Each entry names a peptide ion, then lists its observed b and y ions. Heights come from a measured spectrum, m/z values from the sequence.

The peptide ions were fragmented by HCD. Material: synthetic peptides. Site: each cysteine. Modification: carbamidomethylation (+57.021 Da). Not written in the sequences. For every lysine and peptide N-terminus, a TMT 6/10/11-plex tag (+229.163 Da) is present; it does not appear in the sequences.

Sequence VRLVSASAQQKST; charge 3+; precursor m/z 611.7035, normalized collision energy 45
m/z:1269.748 I:14 ann:b10
m/z:1235.679 I:1 ann:y10
m/z:1141.689 I:19 ann:b9
m/z:1136.611 I:3 ann:y9
m/z:1013.630 I:25 ann:b8
m/z:942.593 I:28 ann:b7
m/z:891.510 I:7 ann:y6
m/z:857.522 I:2 ann:b12++
m/z:855.561 I:13 ann:b6
m/z:820.473 I:18 ann:y5
m/z:784.524 I:13 ann:b5
m/z:697.492 I:7 ann:b4
m/z:692.414 I:37 ann:y4
m/z:635.377 I:15 ann:b10++
m/z:571.348 I:42 ann:b9++
m/z:564.355 I:76 ann:y3
m/z:507.319 I:30 ann:b8++
m/z:485.340 I:23 ann:b2
m/z:471.800 I:89 ann:b7++
m/z:428.284 I:39 ann:b6++
m/z:392.766 I:44 ann:b5++
m/z:349.250 I:18 ann:b4++
m/z:329.239 I:37 ann:b1
m/z:299.716 I:18 ann:b3++
m/z:243.174 I:100 ann:b2++
m/z:207.098 I:14 ann:y2
m/z:120.066 I:22 ann:y1

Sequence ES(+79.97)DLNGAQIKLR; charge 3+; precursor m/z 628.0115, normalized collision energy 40
m/z:1128.705 I:5 ann:y8
m/z:1014.662 I:10 ann:y7
m/z:886.604 I:8 ann:y5
m/z:758.545 I:7 ann:y4
m/z:754.322 I:5 ann:b4
m/z:678.912 I:7 ann:y10++
m/z:645.461 I:14 ann:y3
m/z:641.238 I:21 ann:b3
m/z:621.398 I:57 ann:y9++
m/z:564.856 I:9 ann:y8++
m/z:526.211 I:3 ann:b2
m/z:507.835 I:43 ann:y7++
m/z:479.324 I:4 ann:y6++
m/z:443.805 I:7 ann:y5++
m/z:379.776 I:6 ann:y4++
m/z:359.213 I:36 ann:b1
m/z:288.203 I:12 ann:y2
m/z:175.119 I:100 ann:y1

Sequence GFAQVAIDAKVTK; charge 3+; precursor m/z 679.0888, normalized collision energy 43
m/z:1232.798 I:6 ann:y7
m/z:1102.609 I:5 ann:b9
m/z:1031.572 I:27 ann:b8
m/z:1004.687 I:11 ann:y5
m/z:933.650 I:4 ann:y4
m/z:916.545 I:10 ann:b7
m/z:803.461 I:39 ann:b6
m/z:801.503 I:4 ann:y11++
m/z:779.971 I:5 ann:b11++
m/z:732.424 I:42 ann:b5
m/z:730.437 I:10 ann:b10++
m/z:701.955 I:7 ann:y9++
m/z:652.421 I:10 ann:y8++
m/z:633.356 I:100 ann:b4
m/z:616.903 I:6 ann:y7++
m/z:576.392 I:35 ann:y3
m/z:560.361 I:9 ann:y6++
m/z:505.297 I:57 ann:b3
m/z:502.847 I:91 ann:y5++
m/z:477.323 I:62 ann:y2
m/z:467.328 I:5 ann:y4++
m/z:434.260 I:55 ann:b2
m/z:376.276 I:73 ann:y1
m/z:287.192 I:48 ann:b1